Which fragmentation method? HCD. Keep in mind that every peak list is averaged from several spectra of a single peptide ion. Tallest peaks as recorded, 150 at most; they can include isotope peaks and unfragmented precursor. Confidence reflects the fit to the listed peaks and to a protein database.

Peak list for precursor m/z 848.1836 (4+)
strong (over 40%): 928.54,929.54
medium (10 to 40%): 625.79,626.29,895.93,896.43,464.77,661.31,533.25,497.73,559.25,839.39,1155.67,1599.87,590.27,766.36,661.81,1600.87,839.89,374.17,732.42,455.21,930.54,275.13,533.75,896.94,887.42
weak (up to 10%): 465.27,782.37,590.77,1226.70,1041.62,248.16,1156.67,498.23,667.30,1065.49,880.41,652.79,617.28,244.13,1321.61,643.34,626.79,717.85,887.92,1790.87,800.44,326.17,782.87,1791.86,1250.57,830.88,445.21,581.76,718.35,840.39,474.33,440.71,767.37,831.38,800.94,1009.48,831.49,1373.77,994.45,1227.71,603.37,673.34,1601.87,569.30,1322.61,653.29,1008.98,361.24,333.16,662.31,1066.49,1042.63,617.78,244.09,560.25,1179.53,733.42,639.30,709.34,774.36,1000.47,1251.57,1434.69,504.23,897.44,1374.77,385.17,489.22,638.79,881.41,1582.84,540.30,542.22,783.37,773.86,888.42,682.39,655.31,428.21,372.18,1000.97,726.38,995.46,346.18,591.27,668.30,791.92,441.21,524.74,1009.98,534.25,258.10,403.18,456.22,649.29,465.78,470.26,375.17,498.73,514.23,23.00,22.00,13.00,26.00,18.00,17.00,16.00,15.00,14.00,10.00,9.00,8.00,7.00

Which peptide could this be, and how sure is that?
HHQTYVNNANAALENLPEFANLPVEELITK - secure, 99%

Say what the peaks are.
- EN internal, 244.09
- y2, 248.16
- b2, 275.13
- PVE internal, 326.17
- FAN internal, 333.16
- y3, 361.24
- EEL internal, 372.18
- PEF internal, 374.17
- PEF internal isotope, 375.17
- b3-H2O, 385.17
- b3, 403.18
- ALEN internal, 428.21
- b7++, 440.71
- b7++ isotope, 441.21
- PEFA internal, 445.21
- PVEE internal, 455.21
- PVEE internal isotope, 456.22
- y8++, 464.77
- y8++ isotope, 465.27
- y8++ 2nd isotope, 465.78
- LENL internal, 470.26
- y4, 474.33
- b8-NH3++, 489.22
- b8++, 497.73
- b8++ isotope, 498.23
- b8++ 2nd isotope, 498.73
- b4, 504.23
- b9-NH3++, 524.74
- b9++, 533.25
- b9++ isotope, 533.75
- b9++ 2nd isotope, 534.25
- PEFAN internal, 559.25
- PEFAN internal isotope, 560.25
- b10-NH3++, 581.76
- b10++, 590.27
- b10++ isotope, 590.77
- b10++ 2nd isotope, 591.27
- y5, 603.37
- b11-NH3++, 617.28
- b11-NH3++ isotope, 617.78
- b11++, 625.79
- b11++ isotope, 626.29
- b11++ 2nd isotope, 626.79
- a5, 639.30
- b5-H2O, 649.29
- b12-NH3++, 652.79
- b12-NH3++ isotope, 653.29
- b12++, 661.31
- b12++ isotope, 661.81
- b12++ 2nd isotope, 662.31
- b5, 667.30
- b5 isotope, 668.30
- b13-NH3++, 709.34
- b13++, 717.85
- b13++ isotope, 718.35
- y6, 732.42
- y6 isotope, 733.42
- b6, 766.36
- b6 isotope, 767.37
- b14-NH3++, 773.86
- b14-NH3++ isotope, 774.36
- b14++, 782.37
- b14++ isotope, 782.87
- b14++ 2nd isotope, 783.37
- y14-NH3++, 791.92
- y14++, 800.44
- y14++ isotope, 800.94
- b15-NH3++, 830.88
- b15-NH3++ isotope, 831.38
- y7, 831.49
- b15++, 839.39
- b15++ isotope, 839.89
- b15++ 2nd isotope, 840.39
- b7, 880.41
- b7 isotope, 881.41
- b16-NH3++, 887.42
- b16-NH3++ isotope, 887.92
- b16-NH3++ 2nd isotope, 888.42
- b16++, 895.93
- b16++ isotope, 896.43
- b16++ 2nd isotope, 896.94
- b16++ 3rd isotope, 897.44
- y8, 928.54
- y8 isotope, 929.54
- y8 2nd isotope, 930.54
- b8, 994.45
- b8 isotope, 995.46
- b18-NH3++, 1000.47
- b18-NH3++ isotope, 1000.97
- b18++, 1008.98
- b18++ isotope, 1009.48
- b18++ 2nd isotope, 1009.98
- y9, 1041.62
- y9 isotope, 1042.63
- b9, 1065.49
- b9 isotope, 1066.49
- y10, 1155.67
- y10 isotope, 1156.67
- b10, 1179.53
- y11, 1226.70
- y11 isotope, 1227.71
- b11, 1250.57
- b11 isotope, 1251.57
- b12, 1321.61
- b12 isotope, 1322.61
- y12, 1373.77
- y12 isotope, 1374.77
- b13, 1434.69
- y14-NH3, 1582.84
- y14, 1599.87
- y14 isotope, 1600.87
- y14 2nd isotope, 1601.87
- b16, 1790.87
- b16 isotope, 1791.86